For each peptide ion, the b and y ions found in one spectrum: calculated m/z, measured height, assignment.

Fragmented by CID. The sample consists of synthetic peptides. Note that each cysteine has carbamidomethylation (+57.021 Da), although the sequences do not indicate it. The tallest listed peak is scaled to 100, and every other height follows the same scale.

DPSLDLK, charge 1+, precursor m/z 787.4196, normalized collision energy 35
260.197 7 y2
300.119 4 b3
375.224 17 y3
413.203 9 b4
488.308 44 y4
528.230 31 b5
575.340 11 y5
641.314 82 b6
672.393 100 y6

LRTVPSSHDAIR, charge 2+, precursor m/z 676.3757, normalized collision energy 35
270.192 7 b2
288.203 4 y2
349.683 1 y6(2+)
359.240 61 y3
371.216 4 b7(2+)
371.240 4 b3
393.199 1 y7(2+)
439.746 3 b8(2+)
441.725 11 y8(2+)
470.309 10 b4
474.267 5 y4
491.259 1 y9(2+)
497.259 38 b9(2+)
532.778 40 b10(2+)
541.783 1 y10(2+)
567.361 2 b5
589.320 9 b11(2+)
611.326 8 y5
619.834 6 y11(2+)
654.393 17 b6
698.358 4 y6
741.425 5 b7
785.390 4 y7
878.484 6 b8
882.443 72 y8
981.511 13 y9
993.511 100 b9
1064.548 12 b10
1082.559 32 y10
1177.632 19 b11

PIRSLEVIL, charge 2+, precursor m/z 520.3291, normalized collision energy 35
211.144 1 b2
245.186 14 y2
284.184 1 b5(2+)
344.254 1 y3
348.706 8 b6(2+)
367.245 3 b3
398.240 69 b7(2+)
415.261 1 y7(2+)
454.277 1 b4
454.782 100 b8(2+)
473.297 1 y4
567.361 3 b5
586.381 1 y5
673.413 1 y6
696.404 11 b6
795.472 85 b7
829.514 1 y7
908.556 14 b8
942.598 1 y8

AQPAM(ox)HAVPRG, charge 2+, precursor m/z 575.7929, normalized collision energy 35
200.103 3 b2
232.140 1 y2
297.156 1 b3
329.193 12 y3
368.193 1 b4
392.200 1 y7(2+)
427.719 1 y8(2+)
428.262 7 y4
460.226 1 b9(2+)
476.245 100 y9(2+)
499.299 3 y5
515.228 2 b5
538.277 1 b10(2+)
540.274 2 y10(2+)
636.358 4 y6
652.287 1 b6
723.324 4 b7
783.393 2 y7
822.393 10 b8
854.430 1 y8
919.445 1 b9
951.483 21 y9

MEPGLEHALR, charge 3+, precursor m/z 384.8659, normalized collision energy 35
175.119 1 y1
180.124 1 y3(2+)
248.653 1 y4(2+)
261.090 16 b2
288.203 1 y2
313.174 1 y5(2+)
358.143 1 b3
359.240 1 y3
398.227 1 y7(2+)
415.165 1 b4
433.197 1 b8(2+)
446.754 100 y8(2+)
489.739 1 b9(2+)
496.299 1 y4
511.275 4 y9(2+)
528.249 1 b5
625.342 1 y5
657.291 1 b6
738.426 1 y6
795.447 1 y7
892.500 1 y8

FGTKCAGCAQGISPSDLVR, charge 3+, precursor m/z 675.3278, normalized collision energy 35
205.097 1 b2
274.187 1 y2
295.169 1 y5(2+)
297.639 1 b5(2+)
306.145 2 b3
333.157 1 b6(2+)
343.695 5 y6(2+)
387.211 9 y7(2+)
387.271 9 y3
434.240 3 b4
441.683 1 b8(2+)
443.753 1 y8(2+)
472.264 3 y9(2+)
477.202 5 b9(2+)
502.298 2 y4
536.293 9 y10(2+)
541.231 28 b10(2+)
569.742 23 b11(2+)
571.812 6 y11(2+)
589.330 5 y5
594.270 3 b5
626.284 53 b12(2+)
651.827 9 y12(2+)
665.308 9 b6
669.800 1 b13(2+)
680.338 1 y13(2+)
686.383 49 y6
715.856 2 y14(2+)
718.326 2 b14(2+)
722.329 3 b7
761.842 4 b15(2+)
773.415 100 y7
819.356 3 b16(2+)
859.919 2 y16(2+)
875.898 2 b17(2+)
882.360 11 b8
886.499 18 y8
925.432 8 b18(2+)
938.954 3 y18(2+)
943.521 39 y9
953.397 10 b9
1071.579 5 y10
1081.455 3 b10
1138.477 2 b11
1142.616 1 y11
1251.561 4 b12
1302.647 1 y12
1338.593 2 b13
1359.669 1 y13

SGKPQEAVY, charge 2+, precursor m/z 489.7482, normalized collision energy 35
145.061 1 b2
182.081 43 y1
273.156 15 b3
281.150 19 y2
314.158 1 b6(2+)
349.677 21 b7(2+)
352.187 2 y3
370.208 1 b4
399.211 43 b8(2+)
417.721 1 y7(2+)
446.232 1 y8(2+)
481.229 8 y4
498.267 2 b5
609.288 1 y5
627.310 6 b6
698.347 45 b7
706.341 13 y6
797.415 100 b8
834.436 1 y7
891.457 1 y8

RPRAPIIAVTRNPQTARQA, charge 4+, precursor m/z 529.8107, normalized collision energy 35
161.105 1 b4(3+)
205.635 15 b3(2+)
218.114 5 y2
223.130 1 y4(2+)
231.150 1 b6(3+)
241.153 8 b4(2+)
254.161 8 b2
268.845 2 b7(3+)
289.680 2 b5(2+)
292.524 1 b8(3+)
337.683 3 y6(2+)
346.222 13 b6(2+)
359.229 7 b10(3+)
374.215 7 y3
381.539 5 y10(3+)
386.209 19 y7(2+)
402.764 14 b7(2+)
410.262 5 b3
411.263 46 b11(3+)
414.562 63 y11(3+)
438.241 26 y12(3+)
438.282 26 b8(2+)
443.230 11 y8(2+)
445.252 29 y4
449.277 53 b12(3+)
481.299 13 b4
481.628 13 b13(3+)
487.817 19 b9(2+)
513.630 33 y14(3+)
521.281 63 y9(2+)
524.314 10 b14(3+)
538.340 10 b10(2+)
546.299 32 y5
557.997 11 b15(3+)
571.805 49 y10(2+)
578.352 3 b5
581.676 29 b16(3+)
616.391 20 b11(2+)
621.339 42 y11(2+)
621.694 56 y17(3+)
633.710 54 b17(3+)
654.045 100 y18(3+)
656.858 91 y12(2+)
673.412 11 b12(2+)
674.358 37 y6
676.396 19 b18(3+)
691.436 8 b6
713.400 75 y13(2+)
721.939 4 b13(2+)
769.942 4 y14(2+)
771.411 40 y7
804.520 3 b7
818.468 43 y15(2+)
836.492 2 b15(2+)
853.987 16 y16(2+)
875.557 3 b8
885.454 13 y8
950.061 1 b17(2+)
974.626 1 b9
1014.090 1 b18(2+)
1041.555 1 y9
1075.673 1 b10
1142.603 1 y10
1241.671 1 y11

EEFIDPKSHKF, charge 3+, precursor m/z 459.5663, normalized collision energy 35
166.086 1 y1
216.124 1 y3(2+)
259.092 1 b2
294.181 1 y2
323.687 1 y5(2+)
372.214 100 y6(2+)
406.161 1 b3
429.727 69 y7(2+)
430.213 23 b7(2+)
486.269 15 y8(2+)
518.272 1 y4
519.245 1 b4
542.259 1 b9(2+)
559.803 28 y9(2+)
606.306 4 b10(2+)
624.325 1 y10(2+)
634.272 8 b5
646.367 1 y5
731.325 1 b6
743.420 1 y6
858.447 1 y7
859.420 1 b7